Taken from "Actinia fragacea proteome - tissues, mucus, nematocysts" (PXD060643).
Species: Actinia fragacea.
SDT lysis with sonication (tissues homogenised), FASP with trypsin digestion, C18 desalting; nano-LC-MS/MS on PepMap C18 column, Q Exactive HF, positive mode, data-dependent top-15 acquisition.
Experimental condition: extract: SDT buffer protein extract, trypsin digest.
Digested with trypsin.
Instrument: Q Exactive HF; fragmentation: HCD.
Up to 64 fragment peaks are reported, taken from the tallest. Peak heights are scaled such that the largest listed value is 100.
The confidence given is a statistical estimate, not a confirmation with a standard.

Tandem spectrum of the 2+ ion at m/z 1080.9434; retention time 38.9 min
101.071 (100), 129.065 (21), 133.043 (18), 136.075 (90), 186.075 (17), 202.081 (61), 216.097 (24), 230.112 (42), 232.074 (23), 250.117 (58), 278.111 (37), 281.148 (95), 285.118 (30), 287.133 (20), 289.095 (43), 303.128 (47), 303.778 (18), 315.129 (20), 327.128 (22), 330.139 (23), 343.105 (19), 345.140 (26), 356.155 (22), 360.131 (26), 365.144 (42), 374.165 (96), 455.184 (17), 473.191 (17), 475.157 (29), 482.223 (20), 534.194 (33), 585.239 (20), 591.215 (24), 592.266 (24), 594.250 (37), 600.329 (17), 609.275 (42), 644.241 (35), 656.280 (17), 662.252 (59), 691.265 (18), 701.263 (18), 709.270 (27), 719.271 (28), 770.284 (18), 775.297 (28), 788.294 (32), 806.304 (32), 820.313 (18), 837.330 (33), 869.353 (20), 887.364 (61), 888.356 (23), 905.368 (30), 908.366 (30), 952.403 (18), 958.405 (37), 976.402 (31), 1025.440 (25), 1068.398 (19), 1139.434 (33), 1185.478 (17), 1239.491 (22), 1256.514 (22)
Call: SSQAC[+57.0215]GAGSVAC[+57.0215]AGADTQSNYV
Posterior probability: 99%
Other candidates: -
Precursor error: -5.8 ppm | Matched intensity: 74% | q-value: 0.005 | Protein: Uncharacterized protein LOC116288607 (LOC116288607, A0A6P8HF99) | Observed mass: 2159.872 Da | Cleavage: one end was not made by the enzyme
Matched peaks: [(101.07, "immonium Q"), (129.07, "int GA"), (133.04, "immonium C(cam)"), (136.08, "immonium Y"), (202.08, "int SN"), (216.10, "int SQ"), (230.11, "int TQ"), (232.07, "int AC[+57.0215]"), (250.12, "int NY-CO"), (278.11, "int NY"), (281.15, "y2"), (285.12, "b3-H2O"), (287.13, "int SQA"), (289.10, "int AC[+57.0215]G"), (303.13, "b3"), (315.13, "int AGAD"), (327.13, "int DTQ-H2O"), (330.14, "int QSN"), (345.14, "int DTQ"), (356.16, "b4-H2O"), (360.13, "int QAC[+57.0215]"), (365.14, "int SNY"), (374.17, "b4"), (482.22, "y4"), (534.19, "b5"), (591.22, "b6"), (592.27, "y5-H2O"), (644.24, "b7-H2O"), (662.25, "b7"), (701.26, "b8-H2O"), (719.27, "b8"), (788.29, "b9-H2O"), (806.30, "b9"), (887.36, "b10-H2O"), (905.37, "b10"), (958.41, "b11-H2O"), (976.40, "b11"), (1025.44, "y10"), (1185.48, "y11"), (1239.49, "y12-NH3"), (1256.51, "y12")]